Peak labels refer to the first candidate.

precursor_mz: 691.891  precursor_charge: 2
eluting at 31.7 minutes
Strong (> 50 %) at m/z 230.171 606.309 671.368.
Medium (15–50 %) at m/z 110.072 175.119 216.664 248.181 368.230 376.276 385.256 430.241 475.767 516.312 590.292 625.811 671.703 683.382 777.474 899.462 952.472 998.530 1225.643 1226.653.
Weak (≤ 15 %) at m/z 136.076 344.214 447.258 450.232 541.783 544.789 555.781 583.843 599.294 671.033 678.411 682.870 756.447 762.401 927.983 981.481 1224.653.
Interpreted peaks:
y1	175.119
y3	385.256
y6	678.411
y7	777.474
b1	344.214
b3	606.309
b5	762.401
b6	899.462
b6++	450.232
b7	998.530
y3-NH3	368.230
prec-NH3++	683.382
imm(H)	110.072
tag ion	230.171
Proposed peptides:
- (tmt)-NFDVGHVPIR: almost certain
Chemical formula: C60[13C]4H100N17[15N]O16
Share of listed intensity explained: 42%
Bonds covered: 7 of 9
From protein: Methionine aminopeptidase 2 (Metap2, P38062)
Residues: 386-395
Species: Rattus norvegicus
Measured neutral mass: 1381.767 Da
Order not fixed by the main ion series: F2-D3, P8-I9

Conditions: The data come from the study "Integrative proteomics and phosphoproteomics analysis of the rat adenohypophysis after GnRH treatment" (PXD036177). The sample originates from Rattus norvegicus. Conditions of this sample: material: adenohypophysis; multiplexed conditions: negative control and GnRH (gonadorelin) treated. Protein cleavage by trypsin. Precursors were fragmented using HCD; instrument: Q Exactive HF.